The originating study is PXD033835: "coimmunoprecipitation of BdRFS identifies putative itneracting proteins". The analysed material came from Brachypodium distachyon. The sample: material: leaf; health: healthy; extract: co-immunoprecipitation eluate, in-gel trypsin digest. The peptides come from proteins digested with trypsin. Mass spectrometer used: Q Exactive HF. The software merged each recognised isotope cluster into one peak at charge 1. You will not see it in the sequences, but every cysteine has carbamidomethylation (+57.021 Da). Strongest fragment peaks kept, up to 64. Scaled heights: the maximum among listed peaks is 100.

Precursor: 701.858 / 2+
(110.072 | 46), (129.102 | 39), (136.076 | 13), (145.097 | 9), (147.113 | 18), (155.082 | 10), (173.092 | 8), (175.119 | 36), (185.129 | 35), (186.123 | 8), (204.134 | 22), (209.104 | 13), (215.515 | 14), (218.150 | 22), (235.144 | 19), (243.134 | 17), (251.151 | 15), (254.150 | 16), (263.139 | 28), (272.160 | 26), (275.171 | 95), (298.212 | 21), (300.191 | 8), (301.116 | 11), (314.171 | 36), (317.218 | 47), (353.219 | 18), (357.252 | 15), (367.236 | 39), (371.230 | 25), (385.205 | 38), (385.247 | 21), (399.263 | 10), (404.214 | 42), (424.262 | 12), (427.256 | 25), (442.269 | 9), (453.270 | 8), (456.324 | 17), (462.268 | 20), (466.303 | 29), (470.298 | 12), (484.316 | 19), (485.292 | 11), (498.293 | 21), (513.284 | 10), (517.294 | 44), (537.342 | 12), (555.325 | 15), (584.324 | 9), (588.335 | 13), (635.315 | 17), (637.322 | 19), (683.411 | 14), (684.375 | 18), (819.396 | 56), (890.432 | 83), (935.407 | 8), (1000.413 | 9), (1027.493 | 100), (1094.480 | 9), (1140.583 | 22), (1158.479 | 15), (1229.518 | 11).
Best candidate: VYLHAGNADTVSR
Posterior probability: 99%
Calculated mass: 1401.7001 Da; Cleavages seen: 6 of 12; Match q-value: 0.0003; Source protein: isoleucine--tRNA ligase (LOC100843664, A0A0Q3FRE1); Species: Brachypodium distachyon; Order taken from the database: V1-Y2, G6-D9, T10-S12
Matched peaks: imm(H) (110.07), imm(Y) (136.08), y(1) (175.12), a(2) (235.14), b(2) (263.14), internal NAD (301.12), y(4) (462.27), b(4) (513.28), b(5) (584.32), y(8) (819.40), y(9) (890.43), y(10) (1027.49), y(11) (1140.58)